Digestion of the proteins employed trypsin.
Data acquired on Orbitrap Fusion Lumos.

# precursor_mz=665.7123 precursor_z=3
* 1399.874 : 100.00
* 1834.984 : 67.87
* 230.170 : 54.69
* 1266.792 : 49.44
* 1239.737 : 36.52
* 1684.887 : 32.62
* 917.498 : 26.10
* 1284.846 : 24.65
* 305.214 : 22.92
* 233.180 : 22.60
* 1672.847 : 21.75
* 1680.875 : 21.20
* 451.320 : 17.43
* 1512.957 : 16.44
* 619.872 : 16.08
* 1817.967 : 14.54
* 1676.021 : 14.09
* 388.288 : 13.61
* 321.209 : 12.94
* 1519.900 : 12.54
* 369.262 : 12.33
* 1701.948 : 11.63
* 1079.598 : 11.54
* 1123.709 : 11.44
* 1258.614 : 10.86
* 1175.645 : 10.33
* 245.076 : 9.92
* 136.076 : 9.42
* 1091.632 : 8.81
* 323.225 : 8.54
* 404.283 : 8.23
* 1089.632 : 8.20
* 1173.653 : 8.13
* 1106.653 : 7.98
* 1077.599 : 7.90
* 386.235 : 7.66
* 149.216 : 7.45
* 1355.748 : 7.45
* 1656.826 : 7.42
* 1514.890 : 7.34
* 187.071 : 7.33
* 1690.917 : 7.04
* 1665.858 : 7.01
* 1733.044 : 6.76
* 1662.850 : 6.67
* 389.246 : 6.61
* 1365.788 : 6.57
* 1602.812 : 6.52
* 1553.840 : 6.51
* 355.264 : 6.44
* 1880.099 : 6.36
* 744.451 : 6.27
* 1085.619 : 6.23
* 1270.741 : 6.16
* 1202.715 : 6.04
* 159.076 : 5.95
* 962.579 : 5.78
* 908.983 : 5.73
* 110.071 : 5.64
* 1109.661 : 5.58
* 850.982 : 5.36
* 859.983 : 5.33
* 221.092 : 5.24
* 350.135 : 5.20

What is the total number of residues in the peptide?
Peptide length = 9 residues.

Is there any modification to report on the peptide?
Yes. Reportable: a TMTpro tag on the N-terminus, a TMTpro tag on K1, a TMTpro tag on K2 and deamidation on N3.

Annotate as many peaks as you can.
y8 at 1258.614, b1^2 +[TMTpro]-K[TMTpro] at 369.262, b3 +K[TMTpro]N[Deamidated] at 1284.846, b4 +D at 1399.874, b5 +I at 1512.957, b6 +Y at 1676.021, b7 +G at 1733.044, y2-H2O at 245.076, int YGE at 350.135, imm(Y) at 136.076, intact tag at 305.214

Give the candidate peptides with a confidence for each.
  [TMTpro]-K[TMTpro]K[TMTpro]N[Deamidated]DIYGED (prob. 98%)

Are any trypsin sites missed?
Missed after K1 and K2; count 2.

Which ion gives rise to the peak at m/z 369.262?
m/z: 369.262 | Ion: b1^2 | Description: the first residue (K), charge 2+